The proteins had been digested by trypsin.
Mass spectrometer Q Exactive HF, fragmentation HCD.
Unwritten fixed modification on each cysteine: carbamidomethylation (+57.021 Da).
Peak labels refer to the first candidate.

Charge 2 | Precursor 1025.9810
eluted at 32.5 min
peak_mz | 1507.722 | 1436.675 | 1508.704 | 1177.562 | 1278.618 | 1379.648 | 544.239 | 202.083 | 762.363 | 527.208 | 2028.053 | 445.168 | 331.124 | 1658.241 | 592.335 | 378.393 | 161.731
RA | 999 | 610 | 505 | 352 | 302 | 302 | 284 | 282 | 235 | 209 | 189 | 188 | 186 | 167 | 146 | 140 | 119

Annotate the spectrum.
762.363 = y6, 1177.562 = y10, 1278.618 = y11 +T, 1379.648 = y12 +T, 1436.675 = y13 +G, 1507.722 = y14 +A, 202.083 = b2 +SN, 331.124 = b3 +E, 445.168 = b4 +N, 544.239 = b5 +V, 527.208 = b5-17

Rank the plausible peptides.
SNENVAGTTSTNLSLEEER, 99%